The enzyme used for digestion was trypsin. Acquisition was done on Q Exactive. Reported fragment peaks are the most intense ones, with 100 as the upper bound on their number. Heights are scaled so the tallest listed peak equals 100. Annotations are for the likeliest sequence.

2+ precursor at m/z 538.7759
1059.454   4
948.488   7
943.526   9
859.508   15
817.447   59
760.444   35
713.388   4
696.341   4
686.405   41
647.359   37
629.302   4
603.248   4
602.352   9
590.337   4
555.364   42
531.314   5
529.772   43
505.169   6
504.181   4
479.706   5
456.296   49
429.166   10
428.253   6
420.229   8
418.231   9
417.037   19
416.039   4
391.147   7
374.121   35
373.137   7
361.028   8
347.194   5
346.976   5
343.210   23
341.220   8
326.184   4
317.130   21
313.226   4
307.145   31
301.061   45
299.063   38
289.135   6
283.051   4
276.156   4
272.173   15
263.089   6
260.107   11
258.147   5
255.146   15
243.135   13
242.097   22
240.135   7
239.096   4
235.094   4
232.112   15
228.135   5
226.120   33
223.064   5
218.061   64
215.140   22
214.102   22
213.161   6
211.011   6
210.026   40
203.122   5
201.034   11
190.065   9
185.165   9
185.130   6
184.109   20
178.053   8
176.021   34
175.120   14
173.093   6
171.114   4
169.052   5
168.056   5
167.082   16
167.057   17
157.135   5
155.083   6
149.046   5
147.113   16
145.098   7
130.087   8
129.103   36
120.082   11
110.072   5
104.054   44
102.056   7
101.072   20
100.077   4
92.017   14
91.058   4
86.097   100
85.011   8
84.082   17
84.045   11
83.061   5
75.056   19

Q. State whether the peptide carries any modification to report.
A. Negative.

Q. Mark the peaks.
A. 84.045 is imm. Q-NH3, 86.097 is imm. L/I, 101.072 is a1+, 104.054 is imm. M, 175.120 is y1+, 232.112 is a2+, 242.097 is b2-H2O+, 255.146 is y2-NH3+, 260.107 is b2+, 272.173 is y2+, 326.184 is y3-NH3+, 343.210 is y3+, 373.137 is b3-H2O+, 374.121 is b3-NH3+, 391.147 is b3+, 456.296 is y4+, 504.181 is b4-H2O+, 505.169 is b4-NH3+, 529.772 is prec-H2O++, 555.364 is y5+, 603.248 is b5-H2O+, 686.405 is y6+, 817.447 is y7+, 948.488 is y8+

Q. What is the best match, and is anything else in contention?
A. QMMMVLAPR
Probability: 0.99
Other possibilities: -

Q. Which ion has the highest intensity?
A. The signal at m/z 86.097 is annotated imm. L/I: the immonium ion of leucine or isoleucine.